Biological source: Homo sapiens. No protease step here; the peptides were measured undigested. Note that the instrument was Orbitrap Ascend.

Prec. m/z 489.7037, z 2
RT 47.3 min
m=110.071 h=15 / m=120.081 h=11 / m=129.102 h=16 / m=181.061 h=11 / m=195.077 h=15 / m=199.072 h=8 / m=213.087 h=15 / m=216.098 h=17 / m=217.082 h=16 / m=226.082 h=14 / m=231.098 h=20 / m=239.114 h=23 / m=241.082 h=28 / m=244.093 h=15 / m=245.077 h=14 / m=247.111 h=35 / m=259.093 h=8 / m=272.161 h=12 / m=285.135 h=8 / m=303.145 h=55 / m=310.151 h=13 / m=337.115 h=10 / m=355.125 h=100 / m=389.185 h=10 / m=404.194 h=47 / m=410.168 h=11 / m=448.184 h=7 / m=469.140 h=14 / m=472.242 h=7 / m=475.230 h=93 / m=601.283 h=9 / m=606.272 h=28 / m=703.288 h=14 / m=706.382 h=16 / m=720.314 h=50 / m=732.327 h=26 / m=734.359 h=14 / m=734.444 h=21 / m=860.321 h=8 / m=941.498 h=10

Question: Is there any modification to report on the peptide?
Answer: Nope.

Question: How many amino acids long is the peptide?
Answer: Peptide length = 8 residues.

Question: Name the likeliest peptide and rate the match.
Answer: {"EENMATHF": "near certain"}

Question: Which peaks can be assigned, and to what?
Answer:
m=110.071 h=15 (imm. H) / m=120.081 h=11 (imm. F) / m=129.102 h=16 (?) / m=181.061 h=11 (?) / m=195.077 h=15 (?) / m=199.072 h=8 (?) / m=213.087 h=15 (?) / m=216.098 h=17 (int(EN-CO)) / m=217.082 h=16 (?) / m=226.082 h=14 (int(EN-H2O)) / m=231.098 h=20 (a2) / m=239.114 h=23 (int(TH)) / m=241.082 h=28 (b2-H2O) / m=244.093 h=15 (int(EN)) / m=245.077 h=14 (?) / m=247.111 h=35 (?) / m=259.093 h=8 (b2) / m=272.161 h=12 (?) / m=285.135 h=8 (y2-H2O) / m=303.145 h=55 (y2) / m=310.151 h=13 (int(ATH)) / m=337.115 h=10 (?) / m=355.125 h=100 (b3-H2O) / m=389.185 h=10 (?) / m=404.194 h=47 (y3) / m=410.168 h=11 (?) / m=448.184 h=7 (?) / m=469.140 h=14 (?) / m=472.242 h=7 (?) / m=475.230 h=93 (y4) / m=601.283 h=9 (?) / m=606.272 h=28 (y5) / m=703.288 h=14 (y6-NH3) / m=706.382 h=16 (?) / m=720.314 h=50 (y6) / m=732.327 h=26 (?) / m=734.359 h=14 (?) / m=734.444 h=21 (?) / m=860.321 h=8 (?) / m=941.498 h=10 (?)

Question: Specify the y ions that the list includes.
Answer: y2, y3, y4, y5 and y6.

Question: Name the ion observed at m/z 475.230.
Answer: m/z 475.230 is identified as y4, representing the last 4 residues (ATHF), charge 1+.

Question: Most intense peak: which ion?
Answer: Ion: b3-H2O. m/z: 355.125. Corresponds to the first 3 residues (EEN), charge 1+ after loss of water.